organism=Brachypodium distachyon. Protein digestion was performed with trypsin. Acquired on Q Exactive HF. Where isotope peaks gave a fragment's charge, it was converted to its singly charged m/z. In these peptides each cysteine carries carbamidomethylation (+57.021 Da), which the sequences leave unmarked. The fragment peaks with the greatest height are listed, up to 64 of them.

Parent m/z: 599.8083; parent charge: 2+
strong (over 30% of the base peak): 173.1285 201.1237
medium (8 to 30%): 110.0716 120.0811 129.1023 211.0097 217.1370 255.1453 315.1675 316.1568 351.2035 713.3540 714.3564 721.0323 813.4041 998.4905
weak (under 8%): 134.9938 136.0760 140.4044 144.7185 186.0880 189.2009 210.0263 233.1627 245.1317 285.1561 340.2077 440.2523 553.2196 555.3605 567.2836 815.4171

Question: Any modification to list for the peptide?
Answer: The answer is yes: deamidation on Q8.

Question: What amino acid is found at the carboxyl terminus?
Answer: Residue: lysine (K).

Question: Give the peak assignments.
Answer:
120.0811	immonium F
129.1023	y1-H2O
173.1285	a2
186.0880	internal NA
201.1237	b2
285.1561	internal NAV
315.1675	b3
351.2035	y3
567.2836	y5
714.3564	y6
813.4041	y7
998.4905	y9

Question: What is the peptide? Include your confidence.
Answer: SLNAVFSQ(deam)FGK
Conf.: fairly high

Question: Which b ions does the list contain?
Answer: b2 and b3.

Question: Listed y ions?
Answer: y3, y5, y6, y7 and y9.